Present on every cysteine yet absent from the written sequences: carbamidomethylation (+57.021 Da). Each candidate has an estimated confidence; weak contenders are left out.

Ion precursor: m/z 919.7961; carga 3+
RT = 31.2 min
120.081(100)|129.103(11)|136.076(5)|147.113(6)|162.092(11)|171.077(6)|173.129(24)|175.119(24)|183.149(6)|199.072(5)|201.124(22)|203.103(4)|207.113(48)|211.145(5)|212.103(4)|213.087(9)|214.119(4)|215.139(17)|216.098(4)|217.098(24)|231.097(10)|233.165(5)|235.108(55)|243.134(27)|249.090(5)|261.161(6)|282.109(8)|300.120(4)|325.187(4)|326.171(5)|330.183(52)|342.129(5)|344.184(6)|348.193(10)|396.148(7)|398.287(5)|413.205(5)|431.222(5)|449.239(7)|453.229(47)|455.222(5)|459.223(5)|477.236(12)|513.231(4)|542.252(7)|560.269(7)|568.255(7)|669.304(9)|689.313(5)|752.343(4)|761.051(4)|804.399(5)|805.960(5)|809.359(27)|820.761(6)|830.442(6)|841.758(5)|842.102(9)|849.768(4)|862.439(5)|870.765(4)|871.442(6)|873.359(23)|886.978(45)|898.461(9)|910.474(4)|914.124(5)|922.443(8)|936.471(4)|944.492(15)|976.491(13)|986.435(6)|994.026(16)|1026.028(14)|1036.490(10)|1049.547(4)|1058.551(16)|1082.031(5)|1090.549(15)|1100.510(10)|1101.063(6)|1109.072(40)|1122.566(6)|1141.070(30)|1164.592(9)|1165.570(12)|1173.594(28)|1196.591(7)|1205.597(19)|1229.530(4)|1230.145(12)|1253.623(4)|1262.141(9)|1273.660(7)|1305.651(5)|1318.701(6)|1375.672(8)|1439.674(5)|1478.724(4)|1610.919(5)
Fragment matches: [(175.119, "y1 +R"), (453.229, "y3 +MF"), (568.255, "y4 +D"), (669.304, "y5 +T"), (873.359, "y7 +GM(ox)"), (1229.530, "y10 +ENL"), (1439.674, "y12 +PL"), (862.439, "y14²⁺ +RK"), (976.491, "y16²⁺ +DL"), (1026.028, "y17²⁺ +V"), (1090.549, "y18²⁺ +E"), (1141.070, "y19²⁺ +T"), (1205.597, "y20²⁺ +E"), (1262.141, "y21²⁺ +L"), (841.758, "y21³⁺"), (1305.651, "y22²⁺ +S"), (870.765, "y22³⁺"), (235.108, "b2 +FS"), (348.193, "b3 +L"), (477.236, "b4 +E"), (1318.701, "b11"), (752.343, "y6-CH4SO"), (809.359, "y7-CH4SO"), (922.443, "y8-CH4SO"), (1036.490, "y9-CH4SO"), (1375.672, "y12-CH4SO"), (830.442, "y14-CH4SO²⁺"), (910.474, "y15-NH3²⁺"), (944.492, "y16-CH4SO²⁺"), (994.026, "y17-CH4SO²⁺"), (1058.551, "y18-CH4SO²⁺"), (1082.031, "y18-NH3²⁺"), (1109.072, "y19-CH4SO²⁺"), (1173.594, "y20-CH4SO²⁺"), (1196.591, "y20-H2O²⁺"), (1253.623, "y21-NH3²⁺"), (1273.660, "y22-CH4SO²⁺"), (217.098, "b2-H2O"), (330.183, "b3-H2O"), (459.223, "b4-H2O"), (560.269, "b5-H2O"), (689.313, "b6-H2O"), (207.113, "a2"), (449.239, "a4"), (898.461, "parent-CH4SO³⁺"), (914.124, "parent-NH3³⁺"), (173.129, "internal SL-CO"), (183.149, "internal PL-CO"), (201.124, "internal SL"), (203.103, "internal ET-CO"), (211.145, "internal PL"), (213.087, "internal ET-H2O"), (215.139, "internal LE-CO"), (231.097, "internal ET"), (243.134, "internal LE"), (249.090, "internal M(ox)T"), (326.171, "internal LET-H2O"), (344.184, "internal LET"), (398.287, "internal LRK"), (120.081, "imm F")]
Best candidate: FSLETEVDLRKPLENLGM(ox)TDMFR
Est. probability: 0.99
Modifications: oxidation on M18 | Theoretical neutral mass: 2756.3513 Da | Matched intensity: 77% | Bond coverage: 15 of 22 | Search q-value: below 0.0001 | Observed mass: 2756.366 Da | Stretches of unproven order: D8-L9, R10-K11, P12-L13, E14-L16, G17-M18, M21-F22

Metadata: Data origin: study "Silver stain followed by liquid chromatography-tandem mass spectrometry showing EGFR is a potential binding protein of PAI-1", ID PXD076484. The biological source of the sample is Homo sapiens. Peptides were produced with trypsin as the protease. Data were collected with HCD fragmentation on Q Exactive Plus.